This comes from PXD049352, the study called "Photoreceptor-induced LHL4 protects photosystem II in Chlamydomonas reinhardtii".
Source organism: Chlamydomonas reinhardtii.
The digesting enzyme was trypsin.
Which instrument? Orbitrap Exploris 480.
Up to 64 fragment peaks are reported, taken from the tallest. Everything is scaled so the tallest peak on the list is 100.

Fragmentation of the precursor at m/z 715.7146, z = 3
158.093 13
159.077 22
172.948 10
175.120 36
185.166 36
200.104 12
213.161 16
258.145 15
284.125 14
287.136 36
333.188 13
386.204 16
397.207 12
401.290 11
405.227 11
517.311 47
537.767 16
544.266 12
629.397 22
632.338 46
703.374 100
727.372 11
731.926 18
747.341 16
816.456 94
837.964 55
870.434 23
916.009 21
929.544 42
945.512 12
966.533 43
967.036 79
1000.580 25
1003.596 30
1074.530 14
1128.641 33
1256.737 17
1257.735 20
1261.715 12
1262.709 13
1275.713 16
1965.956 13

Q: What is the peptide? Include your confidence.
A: SAQVAAEAAAFGAALLADLATGR (very high, 99%)

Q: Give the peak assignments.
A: y1-17 158.09, b2 159.08, y1 175.12, internal AQ 200.10, b3 287.14, y3 333.19, b4 386.20, y5 517.31, y6 632.34, y7 703.37, y8 816.46, b10 870.43, y9 929.54, y10 1000.58, b12 1074.53, y12 1128.64, y13 1275.71

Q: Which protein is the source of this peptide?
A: Protein kinase domain-containing protein (CHLRE_06g269801v5, A0A2K3DN84), residues 410 to 432.

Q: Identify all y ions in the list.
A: y1, y3, y5, y6, y7, y8, y9, y10, y12 and y13.